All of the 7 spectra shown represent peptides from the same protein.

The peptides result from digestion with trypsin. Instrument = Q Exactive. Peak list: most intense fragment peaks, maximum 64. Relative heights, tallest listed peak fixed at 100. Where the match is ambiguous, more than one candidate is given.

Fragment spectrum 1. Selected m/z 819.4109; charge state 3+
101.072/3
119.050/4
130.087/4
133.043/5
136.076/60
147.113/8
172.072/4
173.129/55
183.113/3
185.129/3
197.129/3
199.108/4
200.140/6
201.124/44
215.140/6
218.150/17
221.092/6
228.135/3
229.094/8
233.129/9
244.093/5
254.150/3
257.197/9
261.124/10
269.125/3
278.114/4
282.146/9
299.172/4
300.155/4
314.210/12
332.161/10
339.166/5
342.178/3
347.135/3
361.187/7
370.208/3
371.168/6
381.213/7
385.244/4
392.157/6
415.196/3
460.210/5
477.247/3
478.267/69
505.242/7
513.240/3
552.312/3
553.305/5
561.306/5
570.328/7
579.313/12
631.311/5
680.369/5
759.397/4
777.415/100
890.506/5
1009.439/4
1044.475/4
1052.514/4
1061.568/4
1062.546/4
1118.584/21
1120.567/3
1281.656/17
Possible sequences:
#1 TVIANATGC[Carbamidomethyl]SSIYGGNLPTTPYAK, high
Fragment assignments: y7 = 777.415; y4 = 478.267; immonium Y = 136.076; a2 = 173.129; b2 = 201.124; y11 = 1118.584; y2 = 218.150; y12 = 1281.656; b3 = 314.210; y5 = 579.313; internal-PYA = 332.161; internal-PY = 261.124; internal-PTT-H2O = 282.146; internal-PY-CO = 233.129; internal-GGN = 229.094; y1 = 147.113; y3 = 381.213; b6 = 570.328; internal-YGGN = 392.157; internal-YG = 221.092; y2-H2O = 200.140; y8 = 890.506; internal-PTTPYA = 631.311; y6 = 680.369; immonium C(cam) = 133.043; y5-H2O = 561.306; b6-NH3 = 553.305; y7-H2O = 759.397; y1-NH3 = 130.087; b11-H2O = 1044.475; internal-IAN = 299.172; y10 = 1061.568; internal-YGG = 278.114; internal-PTT = 300.155; internal-GN = 172.072; b4 = 385.244; internal-PT = 199.108; internal-NL = 228.135; b2-H2O = 183.113; internal-IANA = 370.208; internal-IA = 185.129; internal-GGNL = 342.178; b6-H2O = 552.312

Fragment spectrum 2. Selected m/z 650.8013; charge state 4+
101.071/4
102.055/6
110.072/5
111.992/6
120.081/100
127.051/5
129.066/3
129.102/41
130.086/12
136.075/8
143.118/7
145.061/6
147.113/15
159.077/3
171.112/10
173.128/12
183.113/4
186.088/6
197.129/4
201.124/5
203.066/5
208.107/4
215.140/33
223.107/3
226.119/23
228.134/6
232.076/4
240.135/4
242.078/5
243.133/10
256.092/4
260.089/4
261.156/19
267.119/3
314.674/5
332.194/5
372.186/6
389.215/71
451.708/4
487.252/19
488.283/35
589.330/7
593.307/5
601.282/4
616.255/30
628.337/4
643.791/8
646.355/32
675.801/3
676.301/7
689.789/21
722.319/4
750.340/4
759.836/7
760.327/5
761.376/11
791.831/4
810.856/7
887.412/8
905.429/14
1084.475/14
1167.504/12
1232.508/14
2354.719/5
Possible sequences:
#1 LEDKDM[Oxidation]HQAM[Oxidation]FFGLGSDGTVGANK, high
Fragment assignments: immonium F = 120.081; y4 = 389.215; y1-H2O = 129.102; y5 = 488.283; a2 = 215.140; y7 = 646.355; b10(2+) = 616.255; b11(2+) = 689.789; y2 = 261.156; y1 = 147.113; y10 = 905.429; b9 = 1084.475; b10-CH4SO = 1167.504; y1-NH3 = 130.086; internal-TV-CO = 173.128; y8 = 761.376; b2 = 243.133; internal-GL = 171.112; y10-H2O = 887.412; internal-GL-CO = 143.118; y6 = 589.330; internal-AN = 186.088; y4-NH3 = 372.186; internal-GS = 145.061; immonium E = 102.055; internal-GLG = 228.134; immonium H = 110.072; internal-GS-H2O = 127.051; internal-GSD-H2O = 242.078; internal-TV = 201.124; internal-SD = 203.066; y7-H2O(2+) = 314.674; y3 = 332.194; immonium Q = 101.071; b13(2+) = 791.831; internal-GSD = 260.089; b5 = 601.282; y15-NH3(2+) = 750.340; y7-H2O = 628.337; internal-TV-H2O = 183.113; internal-GT = 159.077; internal-GA = 129.066

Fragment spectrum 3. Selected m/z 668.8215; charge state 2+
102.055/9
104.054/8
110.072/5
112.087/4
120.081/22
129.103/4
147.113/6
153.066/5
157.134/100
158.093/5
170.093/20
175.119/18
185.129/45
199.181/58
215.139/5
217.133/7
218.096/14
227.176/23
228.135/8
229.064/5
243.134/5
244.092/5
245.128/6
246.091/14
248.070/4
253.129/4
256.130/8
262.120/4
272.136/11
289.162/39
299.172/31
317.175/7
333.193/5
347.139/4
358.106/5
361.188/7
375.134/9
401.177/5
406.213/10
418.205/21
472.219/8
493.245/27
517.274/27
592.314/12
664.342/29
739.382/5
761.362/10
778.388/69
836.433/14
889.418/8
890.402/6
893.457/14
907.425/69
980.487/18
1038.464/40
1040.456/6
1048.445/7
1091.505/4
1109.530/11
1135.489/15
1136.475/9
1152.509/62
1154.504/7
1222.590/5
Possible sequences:
#1 AINMENFVENR, high
Fragment assignments: a2 = 157.134; y7 = 907.425; y6 = 778.388; y9 = 1152.509; b2 = 185.129; y8 = 1038.464; y2 = 289.162; b3 = 299.172; y5 = 664.342; y4 = 517.274; immonium F = 120.081; y3 = 418.205; y1 = 175.119; y9-NH3 = 1135.489; internal-NM-CO = 218.096; internal-NM = 246.091; y2-NH3 = 272.136; y6-NH3 = 761.362; immonium E = 102.055; internal-NME = 375.134; y7-H2O = 889.418; internal-IN = 228.135; immonium M = 104.054; internal-NFV = 361.188; y7-NH3 = 890.402; internal-EN = 244.092; y3-NH3 = 401.177; y1-NH3 = 158.093; internal-NF = 262.120; immonium R-NH3 = 112.087
Another precursor seems to contribute: ILESGPFVSC[Carbamidomethyl]VK/2 at m/z 668.35, with y1 = 147.113; b2 = 227.176; y3 = 406.213; y4 = 493.245; y5 = 592.314; y6 = 739.382; y7 = 836.433; y8 = 893.457; y9 = 980.487; y10 = 1109.530

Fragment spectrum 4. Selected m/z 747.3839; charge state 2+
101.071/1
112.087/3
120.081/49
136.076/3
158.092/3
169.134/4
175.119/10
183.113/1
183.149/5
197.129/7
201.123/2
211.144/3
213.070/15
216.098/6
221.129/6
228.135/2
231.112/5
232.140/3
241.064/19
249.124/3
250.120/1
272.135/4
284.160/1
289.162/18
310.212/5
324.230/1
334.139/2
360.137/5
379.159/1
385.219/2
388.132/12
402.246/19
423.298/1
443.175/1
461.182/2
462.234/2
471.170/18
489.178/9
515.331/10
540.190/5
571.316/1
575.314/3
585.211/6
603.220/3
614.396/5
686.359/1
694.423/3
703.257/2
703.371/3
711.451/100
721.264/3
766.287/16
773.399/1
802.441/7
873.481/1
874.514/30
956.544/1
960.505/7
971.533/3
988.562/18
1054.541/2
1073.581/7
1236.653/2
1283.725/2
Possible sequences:
#1 C[Carbamidomethyl]PFTNYPVILGGR, high
Fragment assignments: y7 = 711.451; immonium F = 120.081; y8 = 874.514; y4 = 402.246; y3 = 289.162; y9 = 988.562; b6-NH3 = 766.287; y5 = 515.331; y1 = 175.119; internal-PV = 197.129; internal-FT-CO = 221.129; internal-TN = 216.098; internal-PVI = 310.212; internal-FT-H2O = 231.112; y6 = 614.396; y3-NH3 = 272.135; internal-PV-CO = 169.134; immonium Y = 136.076; y7-NH3 = 694.423; internal-FT = 249.124; b5-NH3 = 603.220; y2 = 232.140; y1-NH3 = 158.092; immonium R-NH3 = 112.087; y9-NH3 = 971.533; y4-NH3 = 385.219; internal-LGG = 228.135; internal-TNY = 379.159; internal-PVIL = 423.298

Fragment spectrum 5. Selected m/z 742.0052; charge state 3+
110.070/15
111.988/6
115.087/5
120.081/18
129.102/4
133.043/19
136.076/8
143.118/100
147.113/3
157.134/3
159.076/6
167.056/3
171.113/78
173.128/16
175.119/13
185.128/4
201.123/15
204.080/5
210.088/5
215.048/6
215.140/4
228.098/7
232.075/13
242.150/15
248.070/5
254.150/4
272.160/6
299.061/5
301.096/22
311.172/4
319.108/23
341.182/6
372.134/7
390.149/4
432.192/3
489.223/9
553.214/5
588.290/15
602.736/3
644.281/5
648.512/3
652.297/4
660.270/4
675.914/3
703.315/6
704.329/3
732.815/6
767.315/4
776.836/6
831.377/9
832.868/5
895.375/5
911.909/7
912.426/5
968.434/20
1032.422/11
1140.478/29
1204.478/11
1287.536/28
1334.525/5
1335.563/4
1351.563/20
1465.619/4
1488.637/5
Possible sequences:
#1 AVAC[Carbamidomethyl]SALSIFGDHQDVM[Oxidation]AC[Carbamidomethyl]R, high
Fragment assignments: a2 = 143.118; b2 = 171.113; y10-CH4SO = 1140.478; internal-AC[Carbamidomethyl]S = 319.108; internal-AC[Carbamidomethyl]S-H2O = 301.096; y11 = 1351.563; y8-CH4SO = 968.434; immonium C(cam) = 133.043; immonium F = 120.081; internal-LS-CO = 173.128; y5-CH4SO = 588.290; internal-LS = 201.123; immonium H = 110.070; b3 = 242.150; internal-AC[Carbamidomethyl] = 232.075; y1 = 175.119; y10 = 1204.478; y8 = 1032.422; y7-CH4SO = 831.377; y4-CH4SO = 489.223; y16(2+) = 911.909; y6-CH4SO = 703.315; internal-SAL = 272.160; y12(2+) = 732.815; internal-SA = 159.076; internal-AC[Carbamidomethyl]-CO = 204.080; internal-C[Carbamidomethyl]S = 248.070; y11-NH3 = 1334.525; y14(2+) = 832.868; y4 = 553.214; y7 = 895.375; y5 = 652.297; internal-SAL-H2O = 254.150; internal-AL = 185.128; y6 = 767.315; y10(2+) = 602.736; internal-C[Carbamidomethyl]SAL = 432.192; internal-AL-CO = 157.134

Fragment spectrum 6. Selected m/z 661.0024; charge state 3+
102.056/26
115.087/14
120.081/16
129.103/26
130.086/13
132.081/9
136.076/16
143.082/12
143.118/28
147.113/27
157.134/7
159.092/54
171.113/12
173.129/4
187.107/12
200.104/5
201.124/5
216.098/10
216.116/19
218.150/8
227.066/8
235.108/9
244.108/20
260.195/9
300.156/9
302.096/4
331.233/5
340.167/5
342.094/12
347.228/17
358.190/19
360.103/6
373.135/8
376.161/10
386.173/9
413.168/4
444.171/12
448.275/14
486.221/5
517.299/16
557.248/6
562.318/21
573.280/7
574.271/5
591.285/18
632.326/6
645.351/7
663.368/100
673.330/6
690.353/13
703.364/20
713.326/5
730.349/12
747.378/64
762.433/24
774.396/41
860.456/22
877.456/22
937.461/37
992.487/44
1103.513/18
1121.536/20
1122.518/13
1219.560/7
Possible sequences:
#1 KNNFSVGIEDDVTNTSIK, high
Fragment assignments: y6 = 663.368; b7 = 747.378; y9 = 992.487; internal-GI-CO = 143.118; y1 = 147.113; immonium E = 102.056; y1-H2O = 129.103; y7 = 762.433; y8 = 877.456; b8 = 860.456; y5 = 562.318; y10 = 1121.536; y10-H2O = 1103.513; b5 = 591.285; y3 = 347.228; immonium F = 120.081; y4 = 448.275; b6 = 690.353; y1-NH3 = 130.086; b7-NH3 = 730.349; internal-EDD-H2O = 342.094; internal-SV = 187.107; internal-GI = 171.113; internal-TN = 216.098; internal-NNF = 376.161; y2 = 260.195; internal-FS = 235.108; internal-GIE = 300.156; b11 = 1219.560; b5-H2O = 573.280; y6-H2O = 645.351; b6-NH3 = 673.330; internal-EDD = 360.103; internal-VT = 201.124; b3-NH3 = 340.167; internal-VT-CO = 173.129
Another precursor seems to contribute: AAGWYAADADIAK/2 at m/z 661.82, with b2 = 143.082; b3 = 200.104; y2 = 218.150; y3 = 331.233; y5 = 517.299; y6 = 632.326; y7 = 703.364; y8 = 774.396; y9 = 937.461

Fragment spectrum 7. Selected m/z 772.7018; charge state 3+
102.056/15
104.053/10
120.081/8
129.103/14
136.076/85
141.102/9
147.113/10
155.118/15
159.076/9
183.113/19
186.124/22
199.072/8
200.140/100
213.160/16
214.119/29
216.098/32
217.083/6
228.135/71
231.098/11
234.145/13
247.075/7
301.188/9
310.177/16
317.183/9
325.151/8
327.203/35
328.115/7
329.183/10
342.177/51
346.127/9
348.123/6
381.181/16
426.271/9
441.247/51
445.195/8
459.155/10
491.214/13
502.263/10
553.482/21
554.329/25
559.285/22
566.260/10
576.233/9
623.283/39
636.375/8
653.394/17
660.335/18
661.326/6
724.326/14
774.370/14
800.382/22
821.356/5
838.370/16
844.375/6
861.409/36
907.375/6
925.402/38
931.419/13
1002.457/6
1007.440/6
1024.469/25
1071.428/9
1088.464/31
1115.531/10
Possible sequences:
#1 NINVLVMDTEVYSNTGGQM[Oxidation]SK, high
Fragment assignments: a2 = 200.140; immonium Y = 136.076; b2 = 228.135; b3 = 342.177; b4 = 441.247; y6 = 623.283; y9 = 925.402; y9-CH4SO = 861.409; internal-INV = 327.203; y10 = 1088.464; internal-NV = 214.119; b5 = 554.329; y10-CH4SO = 1024.469; y6-CH4SO = 559.285; internal-NV-CO = 186.124; y7-CH4SO = 660.335; b6 = 653.394; internal-VL = 213.160; y3 = 381.181; y8 = 838.370; immonium E = 102.056; y7 = 724.326; y8-CH4SO = 774.370; y1-H2O = 129.103; y2 = 234.145; internal-TE = 231.098; y5 = 566.260; y1 = 147.113; immonium M = 104.053; y5-CH4SO = 502.263; internal-NVLV = 426.271; y10-NH3 = 1071.428; internal-DTE = 346.127; y3-CH4SO = 317.183; internal-DT-H2O = 199.072; b3-NH3 = 325.151; internal-DTEV = 445.195; b6-NH3 = 636.375; internal-MD = 247.075; internal-DTE-H2O = 328.115; internal-DT = 217.083; internal-MDT = 348.123; y8-NH3 = 821.356
Another precursor seems to contribute: SAGLVLAMPTYEYK/2 at m/z 771.90, with b2 = 159.076; b3 = 216.098; y2 = 310.177; b4 = 329.183; y6 = 800.382; y7 = 931.419; y8 = 1002.457

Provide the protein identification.
Pyruvate ferredoxin/flavodoxin oxidoreductase (TPE_0803, S6A867, Treponema pedis).

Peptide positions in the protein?
AVACSALSIFGDHQDVMACR (109-128), CPFTNYPVILGGR (351-363), KNNFSVGIEDDVTNTSIK (388-405), LEDKDMHQAMFFGLGSDGTVGANK (412-435), AINMENFVENR (767-777), TVIANATGCSSIYGGNLPTTPYAK (840-863), NINVLVMDTEVYSNTGGQMSK (992-1012).

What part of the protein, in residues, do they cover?
covered=131; length=1178 residues; coverage=11%